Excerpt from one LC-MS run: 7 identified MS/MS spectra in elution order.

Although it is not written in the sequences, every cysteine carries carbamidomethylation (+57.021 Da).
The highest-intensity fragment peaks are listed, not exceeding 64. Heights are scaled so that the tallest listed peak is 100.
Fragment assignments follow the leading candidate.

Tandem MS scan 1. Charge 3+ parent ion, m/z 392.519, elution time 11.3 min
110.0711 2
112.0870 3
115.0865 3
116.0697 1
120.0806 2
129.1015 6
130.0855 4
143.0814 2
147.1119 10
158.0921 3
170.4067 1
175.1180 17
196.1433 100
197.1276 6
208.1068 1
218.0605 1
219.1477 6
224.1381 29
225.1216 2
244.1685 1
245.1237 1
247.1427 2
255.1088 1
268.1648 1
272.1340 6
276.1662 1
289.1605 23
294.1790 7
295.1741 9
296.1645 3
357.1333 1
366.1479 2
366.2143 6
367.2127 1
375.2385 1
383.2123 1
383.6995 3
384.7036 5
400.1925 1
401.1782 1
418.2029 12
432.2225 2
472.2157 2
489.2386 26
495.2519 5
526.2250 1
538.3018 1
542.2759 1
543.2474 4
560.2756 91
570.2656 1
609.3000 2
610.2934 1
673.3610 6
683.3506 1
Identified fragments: 112.09 is R-NH3 immonium; 158.09 is y1-NH3; 175.12 is y1; 245.12 is y5 2+; 432.22 is y4; 472.22 is y5-NH3; 489.24 is y5; 543.25 is y6-NH3; 560.28 is y6
Likeliest peptide: M(+15.99)SPAAAAAGAGER [90%]
Bonds covered: 4 of 12
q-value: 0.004
Measured neutral mass: 1174.535 Da

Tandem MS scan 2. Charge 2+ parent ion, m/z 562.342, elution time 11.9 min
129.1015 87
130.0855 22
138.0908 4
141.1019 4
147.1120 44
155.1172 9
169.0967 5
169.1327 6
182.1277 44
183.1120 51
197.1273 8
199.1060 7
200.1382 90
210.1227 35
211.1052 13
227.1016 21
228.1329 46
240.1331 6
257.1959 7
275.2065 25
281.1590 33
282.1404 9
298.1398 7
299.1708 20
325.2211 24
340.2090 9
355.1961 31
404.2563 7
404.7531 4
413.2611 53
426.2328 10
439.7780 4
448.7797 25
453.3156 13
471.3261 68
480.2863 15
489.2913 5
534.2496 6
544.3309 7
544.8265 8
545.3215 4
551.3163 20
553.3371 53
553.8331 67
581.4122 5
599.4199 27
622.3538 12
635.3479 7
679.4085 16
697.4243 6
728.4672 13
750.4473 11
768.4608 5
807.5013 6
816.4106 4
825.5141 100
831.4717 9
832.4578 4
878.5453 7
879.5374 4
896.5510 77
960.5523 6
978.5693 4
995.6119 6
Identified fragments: 129.10 is y1-H2O; 130.09 is y1-NH3; 141.10 is internal AP-CO; 147.11 is y1; 169.10 is internal AP; 169.13 is internal PV-CO; 197.13 is internal PV; 199.11 is internal PE-CO; 200.14 is a2; 210.12 is b2-H2O; 211.11 is b2-NH3; 227.10 is internal PE; 228.13 is b2; 257.20 is y2-H2O; 275.21 is y2; 281.16 is b3-H2O; 282.14 is b3-NH3; 298.14 is internal APE; 299.17 is b3; 325.22 is internal KPV; 355.20 is internal PEK; 404.26 is y7-H2O 2+; 413.26 is y7 2+; 426.23 is internal APEK; 439.78 is y8-H2O 2+; 448.78 is y8 2+; 453.32 is y4-H2O; 471.33 is y4; 480.29 is b9-H2O 2+; 489.29 is b9 2+; 551.32 is internal PEKPV; 553.34 is p-H2O 2+; 553.83 is p-NH3 2+; 599.42 is y5; 635.35 is b6-H2O; 679.41 is internal PEKPVK; 728.47 is y6; 807.50 is y7-H2O; 825.51 is y7; 831.47 is b8-H2O; 832.46 is b8-NH3; 878.55 is y8-H2O; 896.55 is y8; 960.55 is b9-NH3; 995.61 is y9
Likeliest peptide: QVAPEKPVKK [99%]
Bonds covered: 8 of 9
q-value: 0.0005
Protein match: Activated RNA polymerase II transcriptional coactivator p15 (SUB1, P53999)
Measured neutral mass: 1122.669 Da

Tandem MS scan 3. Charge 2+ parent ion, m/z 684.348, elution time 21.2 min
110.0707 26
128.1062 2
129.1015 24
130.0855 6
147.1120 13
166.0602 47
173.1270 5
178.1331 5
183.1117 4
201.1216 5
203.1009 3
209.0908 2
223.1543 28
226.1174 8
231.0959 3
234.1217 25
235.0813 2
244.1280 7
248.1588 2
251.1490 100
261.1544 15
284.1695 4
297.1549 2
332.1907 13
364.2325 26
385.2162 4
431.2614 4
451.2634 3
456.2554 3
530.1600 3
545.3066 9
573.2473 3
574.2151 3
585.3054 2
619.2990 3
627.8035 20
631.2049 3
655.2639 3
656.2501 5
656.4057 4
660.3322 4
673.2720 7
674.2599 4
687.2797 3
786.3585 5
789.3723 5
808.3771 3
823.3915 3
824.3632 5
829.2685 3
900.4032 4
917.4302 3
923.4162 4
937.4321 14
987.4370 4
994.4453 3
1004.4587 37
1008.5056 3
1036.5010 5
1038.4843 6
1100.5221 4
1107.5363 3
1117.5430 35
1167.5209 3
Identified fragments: 110.07 is H immonium; 129.10 is y1-H2O; 130.09 is y1-NH3; 147.11 is y1; 173.13 is internal IS-CO; 183.11 is internal IS-H2O; 201.12 is internal IS; 223.15 is a2; 244.13 is y2-NH3; 251.15 is b2; 261.15 is y2; 332.19 is y3; 364.23 is b3; 431.26 is y4; 451.26 is b4; 545.31 is y5; 627.80 is y11 2+; 660.33 is y6; 789.37 is y7; 823.39 is b7; 900.40 is y8-NH3; 917.43 is y8; 937.43 is b8; 987.44 is y9-NH3; 1004.46 is y9; 1008.51 is a9; 1036.50 is b9; 1100.52 is y10-NH3; 1107.54 is b10; 1117.54 is y10
Likeliest peptide: IHISQEDNVANK [99%]
Bonds covered: 11 of 11
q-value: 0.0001
Protein match: Bromodomain adjacent to zinc finger domain protein 1A (BAZ1A, Q9NRL2)
Measured neutral mass: 1366.681 Da

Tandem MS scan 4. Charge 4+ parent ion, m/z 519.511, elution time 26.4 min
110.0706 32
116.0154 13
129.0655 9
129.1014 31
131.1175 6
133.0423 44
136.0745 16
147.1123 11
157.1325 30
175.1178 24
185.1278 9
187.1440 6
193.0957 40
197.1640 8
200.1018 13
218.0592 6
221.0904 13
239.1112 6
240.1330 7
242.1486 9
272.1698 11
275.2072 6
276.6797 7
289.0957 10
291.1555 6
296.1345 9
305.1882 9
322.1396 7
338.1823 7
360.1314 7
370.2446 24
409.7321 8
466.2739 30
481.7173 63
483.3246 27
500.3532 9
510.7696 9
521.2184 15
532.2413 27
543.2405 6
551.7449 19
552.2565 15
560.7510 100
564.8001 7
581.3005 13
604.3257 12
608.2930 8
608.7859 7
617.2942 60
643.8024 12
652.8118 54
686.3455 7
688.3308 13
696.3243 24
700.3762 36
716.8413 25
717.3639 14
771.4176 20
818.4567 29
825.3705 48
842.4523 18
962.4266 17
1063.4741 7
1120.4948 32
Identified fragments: 110.07 is H immonium; 129.07 is internal GA; 133.04 is C(cam) immonium; 136.07 is Y immonium; 157.13 is internal AI-CO; 175.12 is y1; 185.13 is internal AI; 200.10 is internal GAA; 218.06 is internal CG; 239.11 is internal TH; 240.13 is b2-NH3; 242.15 is internal QL; 289.10 is internal CGA; 291.16 is y4 2+; 296.13 is internal GTH; 338.18 is y2; 360.13 is internal CGAA; 370.24 is b3; 466.27 is y3; 481.72 is y7 2+; 483.32 is b4; 532.24 is y8 2+; 551.74 is y9-H2O 2+; 560.75 is y9 2+; 581.30 is y4; 608.29 is y10-H2O 2+; 608.79 is y10-NH3 2+; 617.29 is y10 2+; 643.80 is y11-H2O 2+; 652.81 is y11 2+; 688.33 is y12 2+; 696.32 is y5; 700.38 is b6; 716.84 is y13 2+; 771.42 is b7; 825.37 is y6; 842.45 is b8; 962.43 is y7; 1063.47 is y8; 1120.49 is y9
Likeliest peptide: KQLLCGAAIGTHEDDKYR [99%]
Bonds covered: 15 of 17
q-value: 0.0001
Protein match: Inosine-5'-monophosphate dehydrogenase 2 (IMPDH2, P12268)
Measured neutral mass: 2074.015 Da

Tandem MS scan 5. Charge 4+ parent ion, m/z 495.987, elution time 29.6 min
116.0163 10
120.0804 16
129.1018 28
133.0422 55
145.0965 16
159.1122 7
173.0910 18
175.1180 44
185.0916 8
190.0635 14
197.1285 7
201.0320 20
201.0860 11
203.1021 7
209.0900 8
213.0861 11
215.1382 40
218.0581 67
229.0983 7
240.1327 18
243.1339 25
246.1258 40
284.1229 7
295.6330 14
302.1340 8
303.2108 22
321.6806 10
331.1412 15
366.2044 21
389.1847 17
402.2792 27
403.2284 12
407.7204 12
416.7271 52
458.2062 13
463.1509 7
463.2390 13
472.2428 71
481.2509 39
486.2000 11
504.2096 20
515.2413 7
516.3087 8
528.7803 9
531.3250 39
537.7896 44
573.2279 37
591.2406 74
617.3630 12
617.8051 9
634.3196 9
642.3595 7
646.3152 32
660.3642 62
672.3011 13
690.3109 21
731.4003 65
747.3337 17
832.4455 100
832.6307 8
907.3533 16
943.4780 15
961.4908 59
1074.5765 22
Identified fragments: 133.04 is C(cam) immonium; 145.10 is internal TA-CO; 173.09 is internal TA; 175.12 is y1; 190.06 is internal GC-CO; 201.09 is internal AE; 215.14 is internal LE-CO; 218.06 is internal GC; 243.13 is internal LE; 284.12 is internal DSV-H2O; 302.13 is internal DSV; 303.21 is y2; 321.68 is y5-H2O 2+; 331.14 is internal GCL; 366.20 is y6 2+; 389.18 is b3; 402.28 is y3; 407.72 is y7-H2O 2+; 416.73 is y7 2+; 472.24 is y8-H2O 2+; 481.25 is y8 2+; 486.20 is b4-H2O; 504.21 is b4; 528.78 is y9-H2O 2+; 531.33 is y4; 537.79 is y9 2+; 573.23 is b5-H2O; 591.24 is b5; 617.81 is y10 2+; 642.36 is y5-H2O; 646.32 is y11 2+; 660.36 is y5; 672.30 is b6-H2O; 690.31 is b6; 731.40 is y6; 747.33 is b7; 832.45 is y7; 907.35 is b8; 943.48 is y8-H2O; 961.49 is y8; 1074.58 is y9
Likeliest peptide: KMEDSVGCLETAEEVKR [99%]
Bonds covered: 14 of 16
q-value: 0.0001
Protein match: Myosin-9 (MYH9, P35579)
Measured neutral mass: 1979.919 Da

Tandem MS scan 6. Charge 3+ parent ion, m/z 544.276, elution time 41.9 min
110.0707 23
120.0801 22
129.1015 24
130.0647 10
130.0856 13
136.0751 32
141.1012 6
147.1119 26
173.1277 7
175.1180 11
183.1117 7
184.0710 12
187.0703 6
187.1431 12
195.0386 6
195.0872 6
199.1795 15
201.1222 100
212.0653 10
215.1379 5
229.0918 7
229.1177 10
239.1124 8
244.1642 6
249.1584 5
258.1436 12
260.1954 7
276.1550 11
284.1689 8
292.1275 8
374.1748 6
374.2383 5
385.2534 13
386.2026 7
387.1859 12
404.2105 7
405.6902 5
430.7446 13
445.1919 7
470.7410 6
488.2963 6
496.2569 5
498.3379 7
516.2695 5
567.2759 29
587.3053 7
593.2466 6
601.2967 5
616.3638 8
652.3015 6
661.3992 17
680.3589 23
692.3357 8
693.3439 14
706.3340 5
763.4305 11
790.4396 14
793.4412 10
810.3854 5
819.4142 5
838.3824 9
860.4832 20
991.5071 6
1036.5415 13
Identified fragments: 110.07 is H immonium; 129.10 is y1-H2O; 130.09 is y1-NH3; 136.08 is Y immonium; 147.11 is y1; 195.09 is internal HG; 201.12 is a2; 229.12 is b2; 239.11 is internal TH; 258.14 is y2-H2O; 276.16 is y2; 292.13 is internal YQ; 386.20 is y3-H2O; 387.19 is y3-NH3; 404.21 is y3; 567.28 is y4; 587.31 is y9 2+; 652.30 is b6; 680.36 is y5; 693.34 is y11-NH3 2+; 793.44 is y6; 810.39 is a7; 838.38 is b7; 1036.54 is y8
Likeliest peptide: DLQTHGWLLYQEK [99%]
Bonds covered: 10 of 12
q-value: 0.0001
Protein match: ATP-dependent RNA helicase DHX29 (DHX29, Q7Z478)
Measured neutral mass: 1629.806 Da

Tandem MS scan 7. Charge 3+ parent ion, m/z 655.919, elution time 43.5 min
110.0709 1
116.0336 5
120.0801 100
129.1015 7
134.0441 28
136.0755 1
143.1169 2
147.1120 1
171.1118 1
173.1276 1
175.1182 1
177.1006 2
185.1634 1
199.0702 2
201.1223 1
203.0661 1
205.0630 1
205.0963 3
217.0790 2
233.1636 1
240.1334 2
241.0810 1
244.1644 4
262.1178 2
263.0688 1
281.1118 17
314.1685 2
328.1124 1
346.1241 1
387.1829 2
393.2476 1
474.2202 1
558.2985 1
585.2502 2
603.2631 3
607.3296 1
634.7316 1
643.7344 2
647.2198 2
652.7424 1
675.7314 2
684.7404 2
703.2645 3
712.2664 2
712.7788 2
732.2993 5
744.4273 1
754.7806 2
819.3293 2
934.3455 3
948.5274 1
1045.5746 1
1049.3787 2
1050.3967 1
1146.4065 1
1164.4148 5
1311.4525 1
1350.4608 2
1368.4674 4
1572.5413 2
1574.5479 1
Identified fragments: 116.03 is y1-H2O; 120.08 is F immonium; 134.04 is y1; 143.12 is internal GL-CO; 171.11 is internal GL; 177.10 is internal GF-CO; 199.07 is internal ES-H2O; 203.07 is internal SD; 205.06 is internal M(+15.99)G; 205.10 is internal GF; 217.08 is internal ES; 240.13 is b2-H2O; 262.12 is internal GFG; 263.07 is internal DM(+15.99); 281.11 is y2; 328.11 is internal EES-H2O; 346.12 is internal EES; 387.18 is b3; 474.22 is b4; 585.25 is b5-H2O; 603.26 is b5; 647.22 is b11-H2O 2+; 675.73 is b12-H2O 2+; 684.74 is b12 2+; 732.30 is b6; 819.33 is b7; 934.35 is b8; 1049.38 is b9; 1146.41 is b10-H2O; 1164.41 is b10; 1311.45 is b11; 1350.46 is b12-H2O; 1368.47 is b12; 1572.54 is b14
Likeliest peptide: KEESEESDDDM(+15.99)GFGLFD [99%]
Bonds covered: 13 of 16
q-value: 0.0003
Measured neutral mass: 1964.735 Da

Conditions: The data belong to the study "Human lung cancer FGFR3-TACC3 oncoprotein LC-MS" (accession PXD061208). The specimen is from Homo sapiens. Sample details: strain: A549; material: cell lysate immunoprecipitate; genotype: FGFR3 overexpression; extract: anti-FLAG immunoprecipitation. The proteins underwent trypsin digestion. Run on Orbitrap Exploris 480, fragmented with HCD.